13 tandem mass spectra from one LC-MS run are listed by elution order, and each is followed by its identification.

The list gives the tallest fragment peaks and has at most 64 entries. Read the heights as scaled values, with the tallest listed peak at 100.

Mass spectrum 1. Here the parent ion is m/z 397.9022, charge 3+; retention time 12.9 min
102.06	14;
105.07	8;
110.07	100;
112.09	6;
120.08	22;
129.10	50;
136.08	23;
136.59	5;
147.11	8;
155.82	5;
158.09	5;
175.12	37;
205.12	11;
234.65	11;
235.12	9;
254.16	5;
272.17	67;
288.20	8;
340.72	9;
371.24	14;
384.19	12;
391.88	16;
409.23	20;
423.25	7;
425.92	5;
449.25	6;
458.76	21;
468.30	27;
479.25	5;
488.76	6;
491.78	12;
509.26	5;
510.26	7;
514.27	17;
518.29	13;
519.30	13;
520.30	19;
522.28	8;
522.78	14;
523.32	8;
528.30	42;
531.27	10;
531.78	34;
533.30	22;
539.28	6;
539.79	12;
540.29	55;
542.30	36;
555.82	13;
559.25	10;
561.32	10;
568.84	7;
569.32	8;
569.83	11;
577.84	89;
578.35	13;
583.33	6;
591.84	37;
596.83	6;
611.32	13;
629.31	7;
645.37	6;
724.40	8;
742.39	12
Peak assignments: 175.12 -> y1 +R, 371.24 -> y3 +PV, 468.30 -> y4 +P, 234.65 -> y4^2, 514.27 -> b4, 611.32 -> b5 +P, 724.40 -> b6 +L, 158.09 -> y1-NH3, 523.32 -> y9-NH3^2, 102.06 -> a1, 583.33 -> a5, 112.09 -> immonium R-NH3
Likeliest peptide: ERVEPLPPVR
Posterior probability: 90%
Share of listed intensity explained: 15%
From protein: Uncharacterized protein (DEACI_2623, A0A8S0W8R5)
Residues: 77-86
Stretches of unproven order: E1-E4, P8-V9

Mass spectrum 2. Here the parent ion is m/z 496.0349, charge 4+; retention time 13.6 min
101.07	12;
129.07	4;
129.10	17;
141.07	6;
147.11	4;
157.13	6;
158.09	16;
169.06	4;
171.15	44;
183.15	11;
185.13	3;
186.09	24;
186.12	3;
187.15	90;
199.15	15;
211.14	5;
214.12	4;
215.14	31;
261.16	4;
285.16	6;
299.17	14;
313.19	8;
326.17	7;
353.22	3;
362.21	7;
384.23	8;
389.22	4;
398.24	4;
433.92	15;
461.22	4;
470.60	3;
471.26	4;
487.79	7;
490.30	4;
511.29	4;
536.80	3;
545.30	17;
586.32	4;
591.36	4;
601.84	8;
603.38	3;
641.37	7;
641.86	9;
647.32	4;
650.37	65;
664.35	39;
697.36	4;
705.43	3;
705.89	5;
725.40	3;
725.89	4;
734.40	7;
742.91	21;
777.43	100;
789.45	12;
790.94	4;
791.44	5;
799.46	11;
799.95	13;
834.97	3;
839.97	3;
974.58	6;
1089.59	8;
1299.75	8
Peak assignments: 147.11 -> y1 +K, 261.16 -> y2 +N, 362.21 -> y3 +T, 490.30 -> y4 +K, 603.38 -> y5 +I, 789.45 -> y7 +GE, 974.58 -> y9 +GK, 487.79 -> y9^2, 1089.59 -> y10 +D, 545.30 -> y10^2, 601.84 -> y11^2 +I, 1299.75 -> y12 +P, 650.37 -> y12^2, 433.92 -> y12^3, 742.91 -> y14^2 +GQ, 799.46 -> y15^2 +L, 834.97 -> y16^2 +A, 199.15 -> b2 +VV, 313.19 -> b3 +N, 384.23 -> b4 +A, 129.10 -> y1-H2O, 536.80 -> y10-NH3^2, 641.37 -> y12-H2O^2, 641.86 -> y12-NH3^2, 705.89 -> y13-NH3^2, 734.40 -> y14-NH3^2, 790.94 -> y15-NH3^2, 171.15 -> a2, 285.16 -> int. VNA, 299.17 -> int. NAL, 326.17 -> int. PID, 398.24 -> int. VNAL, 511.29 -> int. PIDGK, 101.07 -> immonium Q, 791.44 -> y15-NH3^2 iso1, 799.95 -> y15^2 iso1
Likeliest peptide: VVNALGQPIDGKGEIKTNK
Posterior probability: 99%
Share of listed intensity explained: 50%
From protein: ATP synthase subunit alpha (atpA, A0A8S0W1Q7)
Residues: 112-130
Stretches of unproven order: G6-Q7, G11-K12, G13-E14

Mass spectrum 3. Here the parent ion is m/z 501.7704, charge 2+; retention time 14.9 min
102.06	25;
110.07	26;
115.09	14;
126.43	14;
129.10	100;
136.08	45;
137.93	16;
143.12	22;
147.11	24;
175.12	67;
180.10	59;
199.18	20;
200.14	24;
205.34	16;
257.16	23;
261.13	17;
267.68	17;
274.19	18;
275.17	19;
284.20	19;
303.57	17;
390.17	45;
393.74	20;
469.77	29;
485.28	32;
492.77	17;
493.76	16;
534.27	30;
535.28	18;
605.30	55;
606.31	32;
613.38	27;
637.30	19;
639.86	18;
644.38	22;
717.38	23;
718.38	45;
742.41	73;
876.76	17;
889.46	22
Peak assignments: 175.12 -> y1 +R, 613.38 -> y5, 742.41 -> y6 +E, 889.46 -> y7 +M(ox), 261.13 -> b2 +IM(ox), 390.17 -> b3 +E, 492.77 -> parent-H2O^2, 102.06 -> immonium E
Likeliest peptide: IM(ox)EIPVER
Posterior probability: 95%
Share of listed intensity explained: 25%
From protein: RNA polymerase sigma factor SigA (sigA, A0A8S0Y4Z0)
Residues: 269-276
Stretches of unproven order: I4-E7

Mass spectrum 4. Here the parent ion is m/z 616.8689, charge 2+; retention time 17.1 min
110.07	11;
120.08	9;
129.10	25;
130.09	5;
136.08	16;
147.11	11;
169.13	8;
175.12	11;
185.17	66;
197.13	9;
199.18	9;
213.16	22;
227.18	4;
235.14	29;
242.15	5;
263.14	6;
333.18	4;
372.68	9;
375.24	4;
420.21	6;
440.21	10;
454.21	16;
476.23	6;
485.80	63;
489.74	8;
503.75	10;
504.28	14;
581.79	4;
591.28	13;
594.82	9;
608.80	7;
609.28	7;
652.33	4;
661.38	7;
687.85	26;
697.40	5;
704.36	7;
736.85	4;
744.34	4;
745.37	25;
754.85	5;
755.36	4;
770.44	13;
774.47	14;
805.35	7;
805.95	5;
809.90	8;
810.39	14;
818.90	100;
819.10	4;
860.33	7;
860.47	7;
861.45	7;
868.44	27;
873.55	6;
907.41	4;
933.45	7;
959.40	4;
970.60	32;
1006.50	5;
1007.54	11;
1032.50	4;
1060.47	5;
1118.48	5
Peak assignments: 147.11 -> y1 +K, 661.38 -> y6, 774.47 -> y7 +L, 873.55 -> y8 +V, 970.60 -> y9 +P, 485.80 -> y9^2, 263.14 -> b2 +YV, 129.10 -> y1-H2O, 130.09 -> y1-NH3, 235.14 -> a2, 136.08 -> immonium Y
Likeliest peptide: YVPVLKEVGTK
Posterior probability: 99%
Share of listed intensity explained: 26%
From protein: Probable nitronate monooxygenase (DEACI_0862, A0A8S0W9N1)
Residues: 111-121
Stretches of unproven order: Y1-V2, K6-T10
Likely also present: IVFDADRAEKLGNSGEK (3+), giving 213.16 -> b2, 333.18 -> y3, 420.21 -> y4, 591.28 -> y6, 704.36 -> y7

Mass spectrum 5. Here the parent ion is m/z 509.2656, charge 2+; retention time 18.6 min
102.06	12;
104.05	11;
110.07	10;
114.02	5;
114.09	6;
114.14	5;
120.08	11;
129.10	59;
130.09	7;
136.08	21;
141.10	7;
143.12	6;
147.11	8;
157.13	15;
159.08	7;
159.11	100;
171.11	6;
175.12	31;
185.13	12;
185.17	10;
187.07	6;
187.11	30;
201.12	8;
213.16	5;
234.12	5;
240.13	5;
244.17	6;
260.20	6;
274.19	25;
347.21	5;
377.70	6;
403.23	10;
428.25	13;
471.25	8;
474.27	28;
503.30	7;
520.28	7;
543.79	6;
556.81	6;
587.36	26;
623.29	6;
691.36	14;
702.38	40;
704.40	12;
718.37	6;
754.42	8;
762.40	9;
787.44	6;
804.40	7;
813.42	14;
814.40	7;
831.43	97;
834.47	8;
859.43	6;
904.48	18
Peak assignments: 175.12 -> y1 +R, 274.19 -> y2 +V, 403.23 -> y3 +E, 474.27 -> y4 +A, 587.36 -> y5 +L, 702.38 -> y6 +D, 831.43 -> y7 +E, 187.11 -> b2 +SV, 813.42 -> y7-H2O, 814.40 -> y7-NH3, 159.11 -> a2, 157.13 -> int. LA-CO, 185.13 -> int. LA, 102.06 -> immonium E
Likeliest peptide: SVEDLAEVR
Posterior probability: 99%
Share of listed intensity explained: 54%
From protein: Methylthioribose-1-phosphate isomerase (mtnA, A0A8S0X6P2)
Residues: 108-116
Stretches of unproven order: S1-V2

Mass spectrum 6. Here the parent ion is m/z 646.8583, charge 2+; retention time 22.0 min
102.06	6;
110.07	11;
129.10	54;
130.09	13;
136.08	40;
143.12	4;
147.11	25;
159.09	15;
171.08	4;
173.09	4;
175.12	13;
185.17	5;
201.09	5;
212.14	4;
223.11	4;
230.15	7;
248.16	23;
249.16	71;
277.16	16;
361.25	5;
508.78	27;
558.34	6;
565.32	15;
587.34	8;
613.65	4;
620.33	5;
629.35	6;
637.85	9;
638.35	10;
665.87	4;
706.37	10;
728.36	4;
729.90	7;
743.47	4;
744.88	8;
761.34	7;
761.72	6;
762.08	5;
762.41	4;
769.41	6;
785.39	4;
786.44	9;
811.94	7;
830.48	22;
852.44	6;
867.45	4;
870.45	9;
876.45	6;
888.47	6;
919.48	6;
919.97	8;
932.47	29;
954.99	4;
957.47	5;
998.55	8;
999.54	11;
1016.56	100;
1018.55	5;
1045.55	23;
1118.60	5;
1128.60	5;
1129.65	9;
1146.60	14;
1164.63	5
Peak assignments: 147.11 -> y1 +K, 248.16 -> y2 +T, 361.25 -> y3 +I, 587.34 -> y5 +PE, 830.48 -> y7 +SR, 1016.56 -> y8 +W, 508.78 -> y8^2, 1129.65 -> y9 +I, 565.32 -> y9^2, 277.16 -> b2 +YI, 706.37 -> b5 +WSR, 932.47 -> b7 +PE, 1045.55 -> b8 +I, 1146.60 -> b9 +T, 129.10 -> y1-H2O, 130.09 -> y1-NH3, 230.15 -> y2-H2O, 998.55 -> y8-H2O, 999.54 -> y8-NH3, 1128.60 -> b9-H2O, 249.16 -> a2, 1118.60 -> a9, 637.85 -> parent-H2O^2, 638.35 -> parent-NH3^2, 102.06 -> immonium E, 136.08 -> immonium Y, 159.09 -> immonium W
Likeliest peptide: YIWSRPEITK
Posterior probability: 99%
Share of listed intensity explained: 73%
From protein: Spore cortex-lytic enzyme (DEACI_0390, A0A8S0VVL5)
Residues: 210-219
Stretches of unproven order: S4-R5, P6-E7

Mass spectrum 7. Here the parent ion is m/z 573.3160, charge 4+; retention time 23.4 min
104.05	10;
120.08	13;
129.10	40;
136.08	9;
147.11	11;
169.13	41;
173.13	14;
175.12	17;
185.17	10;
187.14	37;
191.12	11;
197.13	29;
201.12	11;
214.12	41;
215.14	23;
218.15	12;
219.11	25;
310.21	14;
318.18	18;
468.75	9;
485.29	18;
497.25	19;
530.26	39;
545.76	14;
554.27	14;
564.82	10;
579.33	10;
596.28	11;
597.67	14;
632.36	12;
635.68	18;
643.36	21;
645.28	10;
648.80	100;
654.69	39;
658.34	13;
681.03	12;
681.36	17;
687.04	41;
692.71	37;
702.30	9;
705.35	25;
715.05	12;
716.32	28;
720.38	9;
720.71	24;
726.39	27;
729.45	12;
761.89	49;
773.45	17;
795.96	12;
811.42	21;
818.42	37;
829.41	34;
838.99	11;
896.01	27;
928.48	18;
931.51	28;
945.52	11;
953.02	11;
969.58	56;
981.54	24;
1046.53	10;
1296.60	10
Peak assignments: 175.12 -> y1 +R, 773.45 -> y6, 969.58 -> y8 +PV, 485.29 -> y8^2, 838.99 -> y14^2, 896.01 -> y16^2 +GG, 597.67 -> y16^3, 953.02 -> y17^2 +N, 635.68 -> y17^3, 981.54 -> y18^2 +G, 654.69 -> y18^3, 692.71 -> y19^3 +N, 726.39 -> y20^3 +T, 215.14 -> b2 +IT, 197.13 -> b2-H2O, 596.28 -> b7-H2O, 187.14 -> a2
Likeliest peptide: ITNGNGGSHVRIDPVDILKER
Posterior probability: 90%
Share of listed intensity explained: 30%
From protein: SHOCT domain protein (DEACI_1590, A0A8S0Y357)
Residues: 51-71
Stretches of unproven order: S8-D13, P14-V15, D16-E20
Likely also present: AFVLADPEER (2+), giving 219.11 -> b2, 318.18 -> b3, 530.26 -> y4, 716.32 -> y6, 829.41 -> y7, 928.48 -> y8

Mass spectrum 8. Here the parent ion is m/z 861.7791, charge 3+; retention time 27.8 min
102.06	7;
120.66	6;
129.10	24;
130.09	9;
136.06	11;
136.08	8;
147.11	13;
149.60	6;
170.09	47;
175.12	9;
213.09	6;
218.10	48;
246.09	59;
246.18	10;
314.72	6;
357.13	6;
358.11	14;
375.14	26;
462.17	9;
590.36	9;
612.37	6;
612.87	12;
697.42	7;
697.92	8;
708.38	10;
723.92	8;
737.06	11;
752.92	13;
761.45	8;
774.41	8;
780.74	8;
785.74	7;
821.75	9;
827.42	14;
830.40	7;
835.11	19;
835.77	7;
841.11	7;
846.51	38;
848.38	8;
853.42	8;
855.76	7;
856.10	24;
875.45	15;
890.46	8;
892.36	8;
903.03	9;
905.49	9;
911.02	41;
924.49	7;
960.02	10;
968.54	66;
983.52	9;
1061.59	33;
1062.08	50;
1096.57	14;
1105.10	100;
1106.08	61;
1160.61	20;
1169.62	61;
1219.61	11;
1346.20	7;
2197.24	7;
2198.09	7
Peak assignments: 147.11 -> y1 +K, 246.18 -> y2 +V, 590.36 -> y6, 612.37 -> y12^2, 697.42 -> y14^2 +GI, 761.45 -> y15^2 +Q, 846.51 -> y17^2 +GL, 911.02 -> y18^2 +E, 968.54 -> y19^2 +D, 1105.10 -> y21^2 +SW, 1169.62 -> y22^2 +E, 246.09 -> b2 +NM, 375.14 -> b3 +E, 462.17 -> b4 +S, 129.10 -> y1-H2O, 130.09 -> y1-NH3, 960.02 -> y19-NH3^2, 1160.61 -> y22-H2O^2, 357.13 -> b3-H2O, 358.11 -> b3-NH3, 218.10 -> a2, 855.76 -> parent-H2O^3, 856.10 -> parent-NH3^3, 102.06 -> immonium E, 697.92 -> y14^2 iso1
Likeliest peptide: NMESWDEGLQGIHRGALVSGTVVK
Posterior probability: 99%
Share of listed intensity explained: 55%
From protein: 4-hydroxy-3-methylbut-2-enyl diphosphate reductase (ispH, A0A8S0WGN4)
Residues: 311-334
Stretches of unproven order: N1-M2, G8-L9, G11-I12, H13-V18, S19-V22

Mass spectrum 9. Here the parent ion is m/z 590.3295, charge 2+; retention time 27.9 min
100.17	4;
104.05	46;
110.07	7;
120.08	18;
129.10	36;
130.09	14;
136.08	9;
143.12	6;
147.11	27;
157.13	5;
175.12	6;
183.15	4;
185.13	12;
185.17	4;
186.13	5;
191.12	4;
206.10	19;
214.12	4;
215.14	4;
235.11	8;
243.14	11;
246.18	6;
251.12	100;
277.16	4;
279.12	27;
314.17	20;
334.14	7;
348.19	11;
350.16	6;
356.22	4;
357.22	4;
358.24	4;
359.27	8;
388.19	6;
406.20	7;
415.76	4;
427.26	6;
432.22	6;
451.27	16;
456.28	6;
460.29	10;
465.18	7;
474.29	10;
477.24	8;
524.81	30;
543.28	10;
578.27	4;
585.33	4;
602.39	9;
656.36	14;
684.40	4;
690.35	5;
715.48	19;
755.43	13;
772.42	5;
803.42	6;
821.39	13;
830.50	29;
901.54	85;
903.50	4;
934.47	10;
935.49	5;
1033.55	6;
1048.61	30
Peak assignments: 147.11 -> y1 +K, 246.18 -> y2 +V, 359.27 -> y3 +I, 474.29 -> y4 +D, 602.39 -> y5 +K, 715.48 -> y6 +L, 358.24 -> y6^2, 830.50 -> y7 +D, 415.76 -> y7^2, 901.54 -> y8 +A, 451.27 -> y8^2, 1048.61 -> y9 +F, 524.81 -> y9^2, 279.12 -> b2 +MF, 350.16 -> b3 +A, 465.18 -> b4 +D, 578.27 -> b5 +L, 821.39 -> b7 +KD, 934.47 -> b8 +I, 1033.55 -> b9 +V, 129.10 -> y1-H2O, 130.09 -> y1-NH3, 456.28 -> y4-H2O, 251.12 -> a2, 334.14 -> int. FAD, 357.22 -> int. DLK, 104.05 -> immonium M, 120.08 -> immonium F
Likeliest peptide: MFADLKDIVK
Posterior probability: 99%
Share of listed intensity explained: 69%
From protein: PrkA serine protein kinase C-terminal domain (DEACI_1900, A0A8S0XBH5)
Residues: 577-586
Stretches of unproven order: none

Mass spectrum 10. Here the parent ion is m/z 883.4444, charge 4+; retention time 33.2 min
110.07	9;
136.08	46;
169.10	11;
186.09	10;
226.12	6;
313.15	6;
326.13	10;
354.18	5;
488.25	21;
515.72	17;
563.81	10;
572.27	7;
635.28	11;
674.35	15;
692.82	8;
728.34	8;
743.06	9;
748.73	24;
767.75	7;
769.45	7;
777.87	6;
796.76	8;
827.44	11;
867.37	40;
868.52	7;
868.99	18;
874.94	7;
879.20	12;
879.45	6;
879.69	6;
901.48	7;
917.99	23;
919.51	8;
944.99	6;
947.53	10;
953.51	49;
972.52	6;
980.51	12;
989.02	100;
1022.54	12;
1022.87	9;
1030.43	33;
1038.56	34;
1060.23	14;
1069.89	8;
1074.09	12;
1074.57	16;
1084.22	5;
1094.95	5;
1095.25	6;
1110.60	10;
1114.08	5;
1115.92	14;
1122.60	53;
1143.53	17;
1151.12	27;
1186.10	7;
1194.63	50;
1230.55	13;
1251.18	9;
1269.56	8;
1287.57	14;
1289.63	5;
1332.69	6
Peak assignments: 827.44 -> y8, 917.99 -> y18^2, 953.51 -> y19^2 +A, 989.02 -> y20^2 +A, 1038.56 -> y21^2 +V, 1074.09 -> y22^2 +A, 1122.60 -> y23^2 +P, 748.73 -> y23^3, 1151.12 -> y24^2 +G, 767.75 -> y24^3, 1194.63 -> y25^2 +S, 796.76 -> y25^3, 1251.18 -> y26^2 +L, 1332.69 -> y27^2 +Y, 326.13 -> b3 +MGH, 867.37 -> b8, 1030.43 -> b9 +Y, 515.72 -> b9^2, 1143.53 -> b10 +L, 572.27 -> b10^2, 1230.55 -> b11 +S, 1287.57 -> b12 +G, 692.82 -> b13^2 +P, 728.34 -> b14^2 +A, 777.87 -> b15^2 +V, 944.99 -> y19-NH3^2, 980.51 -> y20-NH3^2, 1114.08 -> y23-NH3^2, 1186.10 -> y25-NH3^2, 1269.56 -> b12-H2O, 635.28 -> b12-H2O^2, 879.20 -> parent-NH3^4, 169.10 -> int. PA, 226.12 -> int. GPA, 313.15 -> int. SGPA, 110.07 -> immonium H, 136.08 -> immonium Y, 879.45 -> parent-NH3^4 iso1, 879.69 -> parent-NH3^4 iso2
Likeliest peptide: MGHPESEVYLSGPAVAAASAVRGEISHPREVVGNG
Posterior probability: 90%
Share of listed intensity explained: 75%
From protein: 3-isopropylmalate dehydratase large subunit (leuC, A0A8S0XXE3)
Residues: 390-424
Stretches of unproven order: M1-H3, P4-V8, A18-H27, P28-G35
Likely also present: ANPALLDRVM(ox)VDYYGTPTPVKQLANLSVPESR (4+), giving 186.09 -> b2, 354.18 -> b4, 488.25 -> y4, 674.35 -> y6, 901.48 -> y8, 972.52 -> y9

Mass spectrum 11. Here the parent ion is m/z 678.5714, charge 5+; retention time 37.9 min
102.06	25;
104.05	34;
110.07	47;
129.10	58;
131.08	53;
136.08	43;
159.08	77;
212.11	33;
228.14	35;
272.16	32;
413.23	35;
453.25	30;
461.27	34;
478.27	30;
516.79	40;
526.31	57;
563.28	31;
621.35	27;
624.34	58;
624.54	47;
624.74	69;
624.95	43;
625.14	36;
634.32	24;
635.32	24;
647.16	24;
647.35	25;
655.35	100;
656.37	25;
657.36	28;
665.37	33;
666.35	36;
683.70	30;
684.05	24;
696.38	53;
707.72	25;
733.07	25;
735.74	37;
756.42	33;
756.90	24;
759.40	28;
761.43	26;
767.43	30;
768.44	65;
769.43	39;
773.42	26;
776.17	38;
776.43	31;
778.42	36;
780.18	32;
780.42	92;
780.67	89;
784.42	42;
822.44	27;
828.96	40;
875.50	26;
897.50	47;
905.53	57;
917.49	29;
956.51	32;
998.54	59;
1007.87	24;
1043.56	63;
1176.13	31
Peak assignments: 413.23 -> y3 +HTR, 526.31 -> y4 +I, 655.35 -> y5 +E, 768.44 -> y6 +I, 998.54 -> y8 +TE, 1043.56 -> y20^2, 1176.13 -> y22^2 +HQ, 784.42 -> y22^3, 897.50 -> y25^3 +ILI, 624.34 -> y29^5, 159.08 -> b2 +SA, 272.16 -> b3 +L, 131.08 -> a2, 228.14 -> int. IGG, 102.06 -> immonium E, 110.07 -> immonium H, 624.54 -> y29^5 iso1, 624.74 -> y29^5 iso2, 624.95 -> y29^5 iso3
Likeliest peptide: SALPNSEILIHQPLIGGHGLSGQATEIEIHTR
Posterior probability: 90%
Share of listed intensity explained: 39%
From protein: ATP-dependent Clp protease proteolytic subunit (clpP, A0A8S0WKV6)
Residues: 114-145
Stretches of unproven order: S1-A2, P4-E7, H11-Q12, P13-A24, T25-E26, H30-R32

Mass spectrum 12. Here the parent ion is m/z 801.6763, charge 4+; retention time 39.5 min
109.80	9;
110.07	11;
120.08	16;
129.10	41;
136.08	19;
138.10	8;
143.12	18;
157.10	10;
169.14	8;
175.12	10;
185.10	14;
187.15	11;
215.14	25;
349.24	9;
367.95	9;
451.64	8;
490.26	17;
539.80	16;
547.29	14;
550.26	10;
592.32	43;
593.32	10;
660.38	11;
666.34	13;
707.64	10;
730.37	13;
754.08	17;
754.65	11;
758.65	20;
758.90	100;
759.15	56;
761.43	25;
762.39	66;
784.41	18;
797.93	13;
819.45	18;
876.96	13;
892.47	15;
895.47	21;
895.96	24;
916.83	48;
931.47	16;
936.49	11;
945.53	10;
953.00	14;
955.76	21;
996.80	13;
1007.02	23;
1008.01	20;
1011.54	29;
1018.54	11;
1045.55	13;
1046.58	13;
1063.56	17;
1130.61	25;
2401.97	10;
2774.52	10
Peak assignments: 175.12 -> y1 +R, 592.32 -> y10^2, 762.39 -> y13^2 +PQD, 1007.02 -> y17^2, 1063.56 -> y18^2 +I, 759.15 -> y26^4, 490.26 -> b9^2, 539.80 -> b10^2 +V, 784.41 -> b14^2, 593.32 -> b16^3 +IP, 143.12 -> a2, 110.07 -> immonium H, 120.08 -> immonium F, 136.08 -> immonium Y
Likeliest peptide: GLDIDKVTHVINFDIPQDPEGYVHRIGR
Posterior probability: 90%
Share of listed intensity explained: 31%
From protein: ATP-dependent RNA helicase CshA (DEACI_0370, A0A8S0Y3W4)
Residues: 309-336
Stretches of unproven order: G1-L2, D3-H9, N12-D14, Q17-D18, P19-G27

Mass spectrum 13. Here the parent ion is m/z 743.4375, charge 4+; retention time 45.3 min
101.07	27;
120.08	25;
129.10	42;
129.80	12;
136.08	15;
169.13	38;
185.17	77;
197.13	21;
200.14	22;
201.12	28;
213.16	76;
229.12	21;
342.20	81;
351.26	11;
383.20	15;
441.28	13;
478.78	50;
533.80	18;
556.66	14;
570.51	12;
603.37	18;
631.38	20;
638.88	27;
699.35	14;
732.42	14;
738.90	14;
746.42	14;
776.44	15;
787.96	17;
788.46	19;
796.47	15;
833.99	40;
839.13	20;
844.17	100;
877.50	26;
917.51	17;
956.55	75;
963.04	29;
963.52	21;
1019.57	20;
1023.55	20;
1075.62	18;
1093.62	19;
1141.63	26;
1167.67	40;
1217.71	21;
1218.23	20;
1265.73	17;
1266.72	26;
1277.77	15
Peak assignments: 631.38 -> y6, 746.42 -> y7 +D, 956.55 -> y9 +PI, 478.78 -> y9^2, 1141.63 -> y11 +GQ, 1167.67 -> y23^2, 1265.73 -> y25^2 +PV, 844.17 -> y25^3, 213.16 -> b2 +IV, 342.20 -> b3 +E, 129.10 -> y1-H2O, 533.80 -> y10-H2O^2, 917.51 -> y18-NH3^2, 185.17 -> a2, 169.13 -> int. VP-CO, 197.13 -> int. VP, 201.12 -> int. VE-CO, 229.12 -> int. VE, 383.20 -> int. PVGE, 101.07 -> immonium Q
Likeliest peptide: IVEVPVGEALIGRVVNALGQPIDGKGEIK
Posterior probability: 90%
Share of listed intensity explained: 58%
From protein: ATP synthase subunit alpha (atpA, A0A8S0W1Q7)
Residues: 99-127
Stretches of unproven order: I1-V2, P5-V6, G7-L18, G19-Q20, P21-I22, G24-K29

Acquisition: Sample organism: Acididesulfobacillus acetoxydans. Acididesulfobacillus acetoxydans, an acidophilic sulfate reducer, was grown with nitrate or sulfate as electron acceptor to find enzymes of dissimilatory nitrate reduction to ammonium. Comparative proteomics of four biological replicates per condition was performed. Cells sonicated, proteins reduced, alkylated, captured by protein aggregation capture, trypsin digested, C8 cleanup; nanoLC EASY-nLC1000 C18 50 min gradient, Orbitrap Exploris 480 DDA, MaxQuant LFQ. Protease for the digest: trypsin. Setup: Orbitrap Exploris 480, HCD.